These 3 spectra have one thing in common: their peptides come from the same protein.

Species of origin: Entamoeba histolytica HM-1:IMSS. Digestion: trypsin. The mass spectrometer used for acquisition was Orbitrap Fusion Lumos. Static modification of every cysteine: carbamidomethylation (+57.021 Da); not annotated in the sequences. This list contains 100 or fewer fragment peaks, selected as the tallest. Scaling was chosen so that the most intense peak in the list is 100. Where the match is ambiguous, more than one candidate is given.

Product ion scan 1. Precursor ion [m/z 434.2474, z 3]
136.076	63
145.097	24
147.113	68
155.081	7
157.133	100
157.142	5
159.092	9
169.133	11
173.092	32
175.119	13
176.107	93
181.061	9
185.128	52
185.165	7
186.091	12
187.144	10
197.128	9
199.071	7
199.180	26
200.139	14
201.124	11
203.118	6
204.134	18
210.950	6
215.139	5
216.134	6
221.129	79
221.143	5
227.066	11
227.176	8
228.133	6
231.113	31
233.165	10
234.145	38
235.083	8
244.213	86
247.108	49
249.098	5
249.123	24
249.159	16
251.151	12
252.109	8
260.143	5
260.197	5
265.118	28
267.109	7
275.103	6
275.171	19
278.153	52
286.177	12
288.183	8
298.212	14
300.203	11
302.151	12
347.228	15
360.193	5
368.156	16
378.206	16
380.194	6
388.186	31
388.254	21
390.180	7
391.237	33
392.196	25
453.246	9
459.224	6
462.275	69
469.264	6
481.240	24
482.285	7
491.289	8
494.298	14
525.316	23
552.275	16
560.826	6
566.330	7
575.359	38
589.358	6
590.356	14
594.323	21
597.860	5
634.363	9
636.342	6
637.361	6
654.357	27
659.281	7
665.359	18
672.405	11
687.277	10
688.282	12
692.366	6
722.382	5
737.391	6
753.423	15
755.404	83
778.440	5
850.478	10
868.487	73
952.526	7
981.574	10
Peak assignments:
y1	147.11
y2	204.13
a2	221.13
b2-H2O	231.11
b2	249.12
y3	275.17
int(TAI)	286.18
int(AIL)	298.21
b3-H2O	302.15
int(TEH)	368.16
y7++	378.21
int(EHL)	380.19
y4	388.25
int(LTEH)	481.24
y9-H2O++	482.29
y9++	491.29
y5	525.32
y6-H2O	636.34
y6	654.36
y7-H2O	737.39
y7	755.40
y8-H2O	850.48
y8	868.49
y9	981.57
Peptide call: FTAILTEHLAGK
Probability: 99%

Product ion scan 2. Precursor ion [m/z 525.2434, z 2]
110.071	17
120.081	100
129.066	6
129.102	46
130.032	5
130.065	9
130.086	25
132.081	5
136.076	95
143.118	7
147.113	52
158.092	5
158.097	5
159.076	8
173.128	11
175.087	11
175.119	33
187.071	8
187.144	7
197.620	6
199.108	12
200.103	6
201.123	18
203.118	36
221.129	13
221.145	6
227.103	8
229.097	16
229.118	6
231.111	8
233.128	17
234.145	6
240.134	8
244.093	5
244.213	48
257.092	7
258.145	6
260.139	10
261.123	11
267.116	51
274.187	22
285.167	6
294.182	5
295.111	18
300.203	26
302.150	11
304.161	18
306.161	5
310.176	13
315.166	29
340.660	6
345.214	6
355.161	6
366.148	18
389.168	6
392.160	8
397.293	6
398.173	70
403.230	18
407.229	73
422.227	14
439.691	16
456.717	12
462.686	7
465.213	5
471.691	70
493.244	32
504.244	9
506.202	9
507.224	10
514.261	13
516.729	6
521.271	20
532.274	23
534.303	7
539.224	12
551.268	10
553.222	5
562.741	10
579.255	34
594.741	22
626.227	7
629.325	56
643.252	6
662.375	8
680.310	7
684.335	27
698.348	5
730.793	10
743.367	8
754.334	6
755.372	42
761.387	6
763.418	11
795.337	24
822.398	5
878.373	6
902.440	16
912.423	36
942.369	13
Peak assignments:
imm. F	120.08
y1-H2O	129.10
y1-NH3	130.09
imm. Y	136.08
y1	147.11
b2-CH4SO	231.11
a2	267.12
b2	295.11
b3-CH4SO	302.15
y2	310.18
b3	366.15
y3	407.23
b4-CH4SO	465.21
parent-CH4SO++	493.24
y4-NH3	504.24
parent-NH3++	516.73
y4	521.27
b5-CH4SO	579.26
b5-NH3	626.23
b5	643.25
y5	684.34
y6	755.37
y7	902.44
Peptide call: M(ox)FAYNPYK
Probability: 99%
Probable second peptide in the scan: RQHEEDM(ox)YTFNPEEVR (4+, m/z 524.73): y1 175.12, y2 274.19, b2 285.17, y3 403.23, b3 422.23, y4 532.27, b4 551.27, y5 629.33, b5 680.31, y6 743.37, b6 795.34, b7 942.37

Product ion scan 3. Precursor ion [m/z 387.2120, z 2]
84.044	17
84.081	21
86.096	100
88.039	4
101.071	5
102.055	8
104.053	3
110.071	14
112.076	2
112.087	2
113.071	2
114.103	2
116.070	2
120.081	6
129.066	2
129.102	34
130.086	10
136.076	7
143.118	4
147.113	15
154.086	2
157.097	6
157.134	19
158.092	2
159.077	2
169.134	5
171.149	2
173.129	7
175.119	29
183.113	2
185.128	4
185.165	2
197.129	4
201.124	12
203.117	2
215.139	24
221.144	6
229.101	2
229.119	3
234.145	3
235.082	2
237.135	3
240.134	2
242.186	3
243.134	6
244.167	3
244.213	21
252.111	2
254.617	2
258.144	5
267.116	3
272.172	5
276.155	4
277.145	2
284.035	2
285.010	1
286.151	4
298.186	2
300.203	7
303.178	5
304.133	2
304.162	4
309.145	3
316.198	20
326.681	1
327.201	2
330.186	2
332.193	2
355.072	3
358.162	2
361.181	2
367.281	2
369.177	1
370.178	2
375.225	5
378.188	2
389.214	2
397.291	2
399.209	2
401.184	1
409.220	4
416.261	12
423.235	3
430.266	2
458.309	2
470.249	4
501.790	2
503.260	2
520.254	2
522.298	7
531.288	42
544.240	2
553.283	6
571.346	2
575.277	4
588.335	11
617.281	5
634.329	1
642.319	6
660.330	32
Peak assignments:
imm. E-H2O	84.04
imm. L/I	86.10
imm. D	88.04
imm. E	102.06
imm. R-NH3	112.09
y1-NH3	158.09
y1	175.12
a2	215.14
b2	243.13
b3	358.16
y4	416.26
y5	531.29
y6-H2O	642.32
y6	660.33
Peptide call: IEDALGR
Probability: 85%
Next best: anything else, 15%

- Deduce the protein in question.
  Probable threonine--tRNA ligase, cytoplasmic (EHI_103730, C4LVL5).

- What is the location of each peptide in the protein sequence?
  MFAYNPYK (188-195), IEDALGR (508-514), FTAILTEHLAGK (561-572).

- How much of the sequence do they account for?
  27 of 676 residues; coverage 4%.